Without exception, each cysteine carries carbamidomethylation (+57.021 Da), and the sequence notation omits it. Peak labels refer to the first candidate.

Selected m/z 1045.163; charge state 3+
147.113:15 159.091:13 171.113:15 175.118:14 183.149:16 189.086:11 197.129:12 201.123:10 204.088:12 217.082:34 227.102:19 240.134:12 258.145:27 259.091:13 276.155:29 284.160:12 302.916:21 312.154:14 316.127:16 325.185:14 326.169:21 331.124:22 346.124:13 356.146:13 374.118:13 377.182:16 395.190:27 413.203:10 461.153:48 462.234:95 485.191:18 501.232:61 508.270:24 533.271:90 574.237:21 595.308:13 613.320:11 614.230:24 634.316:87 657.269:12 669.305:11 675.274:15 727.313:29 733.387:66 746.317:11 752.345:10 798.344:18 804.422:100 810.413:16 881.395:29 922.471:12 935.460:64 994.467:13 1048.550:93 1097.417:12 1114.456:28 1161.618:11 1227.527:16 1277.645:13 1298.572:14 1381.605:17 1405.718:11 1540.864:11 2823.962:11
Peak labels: 147.11 = y1 +K; 276.16 = y2 +E; 462.23 = y3 +W; 533.27 = y4 +A; 634.32 = y5 +T; 733.39 = y6 +V; 804.42 = y7 +A; 935.46 = y8 +M; 1048.55 = y9 +L; 1161.62 = y10 +I; 1405.72 = y12 +ED; 171.11 = b2 +AV; 258.15 = b3 +S; 501.23 = b5 +NE; 727.31 = b7 +PE; 1114.46 = b10 +EEE; 1227.53 = b11 +L; 1298.57 = b12 +A; 240.13 = b3-18; 1097.42 = b10-17; 1381.61 = b13-18; 189.09 = int(SE-28); 201.12 = int(LS); 217.08 = int(SE); 227.10 = int(EP); 259.09 = int(EE); 316.13 = int(WE); 331.12 = int(SNE); 346.12 = int(SEE); 356.15 = int(EPE); 374.12 = int(EED); 461.15 = int(SEED); 614.23 = int(PEEEE); 159.09 = Imm-W
Peptide: AVSNEPEEEELATLSEEDILMAVTAWEK 99%
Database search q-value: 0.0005 | Organism: Cricetulus griseus | Residues whose order the peaks leave open: A1-V2, N4-E5, P6-E7, T13-E16, E17-D18

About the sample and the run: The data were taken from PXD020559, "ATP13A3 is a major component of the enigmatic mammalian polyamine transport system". Organism: Cricetulus griseus. Experimental condition: strain: CHO cells; material: cells; extract: membrane fraction. Protease: trypsin. Data were collected on Q Exactive HF. Multiply charged fragments may be listed at their singly charged m/z, since the data were charge-deconvoluted.